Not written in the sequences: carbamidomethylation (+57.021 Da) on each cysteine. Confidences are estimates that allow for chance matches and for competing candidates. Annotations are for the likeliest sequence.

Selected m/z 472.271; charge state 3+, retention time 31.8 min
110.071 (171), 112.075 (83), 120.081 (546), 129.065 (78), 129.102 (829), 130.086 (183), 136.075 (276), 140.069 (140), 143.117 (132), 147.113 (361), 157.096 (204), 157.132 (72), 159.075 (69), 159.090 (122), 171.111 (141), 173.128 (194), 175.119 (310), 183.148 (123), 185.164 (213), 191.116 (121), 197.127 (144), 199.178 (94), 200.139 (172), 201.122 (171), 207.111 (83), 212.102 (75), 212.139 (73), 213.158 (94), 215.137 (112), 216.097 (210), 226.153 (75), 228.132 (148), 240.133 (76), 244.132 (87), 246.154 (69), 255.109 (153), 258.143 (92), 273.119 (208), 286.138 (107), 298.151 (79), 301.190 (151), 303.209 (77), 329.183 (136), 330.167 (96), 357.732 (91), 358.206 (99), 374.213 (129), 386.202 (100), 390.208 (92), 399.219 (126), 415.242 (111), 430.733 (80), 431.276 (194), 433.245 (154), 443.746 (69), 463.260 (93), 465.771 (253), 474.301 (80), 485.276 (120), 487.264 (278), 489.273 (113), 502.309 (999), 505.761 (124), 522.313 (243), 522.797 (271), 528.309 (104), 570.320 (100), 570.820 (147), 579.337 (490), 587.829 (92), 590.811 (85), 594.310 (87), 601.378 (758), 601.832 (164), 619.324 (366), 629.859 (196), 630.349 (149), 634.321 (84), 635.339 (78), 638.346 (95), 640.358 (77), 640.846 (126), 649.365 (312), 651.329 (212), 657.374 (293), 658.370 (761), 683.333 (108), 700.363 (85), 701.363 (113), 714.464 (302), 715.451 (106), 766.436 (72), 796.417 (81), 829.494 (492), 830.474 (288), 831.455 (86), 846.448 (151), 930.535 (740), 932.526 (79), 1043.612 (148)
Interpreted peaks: 129.102 (a2), 130.086 (y1-17), 143.117 (int. VA-28), 147.113 (y1), 157.096 (b2), 159.075 (int. GT), 171.111 (int. VA), 185.164 (int. IV-28), 197.127 (int. LT-18), 200.139 (int. NL-28), 213.158 (int. IV), 215.137 (int. LT), 216.097 (int. TN), 228.132 (int. NL), 240.133 (b3-18), 255.109 (int. GTN-18), 258.143 (b3), 273.119 (int. GTN), 301.190 (y5^2), 303.209 (y2), 329.183 (int. TNL), 330.167 (int. LTD), 357.732 (y6^2), 386.202 (int. GTNL), 415.242 (y7^2), 431.276 (y3), 465.771 (y8^2), 485.276 (b5), 502.309 (y4), 522.313 (y9^2), 570.320 (y10-18^2), 570.820 (y10-17^2), 579.337 (y10^2), 601.378 (y5), 629.859 (y11^2), 649.365 (y12-18^2), 658.370 (y12^2), 683.333 (b7-18), 714.464 (y6), 796.417 (b8-18), 829.494 (y7), 930.535 (y8), 1043.612 (y9)
Suggested sequence: VGTNLTDIVAQRK [almost certain]
Elemental formula: C60H107N19O20 | Calculated mass: 1413.7940 Da | Share of listed intensity explained: 58% | Bond coverage: 12 of 12 | Observed mass: 1413.791 Da

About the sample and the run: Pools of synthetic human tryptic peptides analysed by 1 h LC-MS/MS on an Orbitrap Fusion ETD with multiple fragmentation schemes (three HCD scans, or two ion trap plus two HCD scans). Sample conditions: run type: standard. Fragmentation method: HCD. Sample: chemically synthesised peptides.